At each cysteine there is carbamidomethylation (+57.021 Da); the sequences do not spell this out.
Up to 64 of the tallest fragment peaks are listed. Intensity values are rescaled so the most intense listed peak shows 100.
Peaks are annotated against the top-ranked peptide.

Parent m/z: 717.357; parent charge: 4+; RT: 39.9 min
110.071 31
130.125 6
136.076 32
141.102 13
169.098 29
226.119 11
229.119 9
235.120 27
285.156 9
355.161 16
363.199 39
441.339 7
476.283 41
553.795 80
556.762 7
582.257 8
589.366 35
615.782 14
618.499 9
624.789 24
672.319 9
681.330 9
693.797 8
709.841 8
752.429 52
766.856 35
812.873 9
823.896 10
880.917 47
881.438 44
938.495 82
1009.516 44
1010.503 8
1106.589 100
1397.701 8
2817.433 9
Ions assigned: H immonium (110.071); Y immonium (136.076); internal PA-CO (141.102); internal PA (169.098); internal PAG (226.119); internal LD (229.119); b(2)+ (235.120); internal LGN (285.156); internal PAGE (355.161); y(3)+ (363.199); y(4)+ (476.283); y(10)++ (553.795); y(5)+ (589.366); b(11)-H2O++ (615.782); b(11)++ (624.789); b(12)-H2O++ (672.319); b(12)++ (681.330); b(13)++ (709.841); y(6)+ (752.429); b(14)++ (766.856); b(16)++ (880.917); y(8)+ (938.495); y(10)+ (1106.589)
Interpretation: HPPKDWGDVDTLGNLDPAGEYIISTR, high, 90%
Molecular formula: C127H192N34O42; Matched intensity: 81%; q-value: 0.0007; Observed mass: 2865.399 Da; Residues whose order the peaks leave open: H1-P2, P3-T11, L15-D16, P17-A18, G19-E20, S24-R26

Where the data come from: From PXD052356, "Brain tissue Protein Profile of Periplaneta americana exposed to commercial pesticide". Source organism: Periplaneta americana. Brain lysate in urea/thiourea buffer, TCEP/DTT reduction, trypsin digestion, desalting; EASY-nLC 1200 with PepMap C18 50 cm column, 60 min gradient; Q Exactive Plus Orbitrap, m/z 350-2000. Conditions of this sample: material: brain tissue; treatment: commercial pesticide (Laxman Rekha). The digestion used trypsin. Fragmentation was carried out by HCD.